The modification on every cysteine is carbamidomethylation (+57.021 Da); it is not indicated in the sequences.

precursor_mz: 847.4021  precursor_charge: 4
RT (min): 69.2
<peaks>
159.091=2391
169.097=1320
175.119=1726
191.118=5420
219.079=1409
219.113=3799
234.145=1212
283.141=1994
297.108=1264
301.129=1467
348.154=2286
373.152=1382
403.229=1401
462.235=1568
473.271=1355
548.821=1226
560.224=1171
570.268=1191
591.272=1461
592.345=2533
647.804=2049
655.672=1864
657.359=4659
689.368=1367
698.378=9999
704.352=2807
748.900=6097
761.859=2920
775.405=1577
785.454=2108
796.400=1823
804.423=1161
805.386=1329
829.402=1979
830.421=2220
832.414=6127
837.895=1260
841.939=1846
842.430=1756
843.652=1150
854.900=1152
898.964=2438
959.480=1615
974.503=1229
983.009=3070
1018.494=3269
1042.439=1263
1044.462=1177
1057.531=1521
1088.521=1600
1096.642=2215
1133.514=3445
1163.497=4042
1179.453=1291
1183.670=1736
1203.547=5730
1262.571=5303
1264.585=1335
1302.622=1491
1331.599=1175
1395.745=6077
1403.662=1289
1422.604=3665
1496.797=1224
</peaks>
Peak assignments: 234.145 y2; 473.271 y5; 657.359 y7; 785.454 y8; 1096.642 y11; 548.821 y11++; 1183.670 y12; 592.345 y12++; 1395.745 y14; 698.378 y14++; 1496.797 y15; 748.900 y15++; 841.939 y16++; 898.964 y17++; 983.009 y19++; 655.672 y19+++; 959.480 y27+++; 219.113 b2; 348.154 b3; 1163.497 b10; 1262.571 b11; 1422.604 b12; 689.368 y14-H2O++; 974.503 y19-NH3++; 191.118 a2; 169.097 int. PA; 283.141 int. PAN; 301.129 int. NW; 570.268 int. PANWT; 159.091 imm. W
Possible sequences:
#1 AFQ[Deamidated]YVETHGEVCPANWTPDSPTIKPSPAASK: very high
Mods: deamidation on Q3 | Elemental formula: C151H224N38O49S | Calculated monoisotopic mass: 3385.5925 Da | Precursor error: -3.9 ppm | Cleavages seen: 16 of 30 | Protein match: Thioredoxin-dependent peroxide reductase, mitochondrial (PRDX3, P30048) | Stretches of unproven order: A1-F2, V5-E10, P13-A14, P18-D19, P21-I23, P25-S26, P27-A29, S30-K31

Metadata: Derived from Homo sapiens. Urea lysis, TCEP/iodoacetamide, Lys-C then trypsin digestion, C18 desalting, hSAX fractionation pooled into 4 fractions; nanoLC C18 50 cm, 220 min gradient, Q Exactive Top10 HCD, label-free quantification. Experimental condition: strain: NB4; material: cells; medium: RPMI-1640; method: label-free nanoLC-MS/MS, Q Exactive, Top10 HCD. The digestion used trypsin. Ion dissociation was performed by HCD.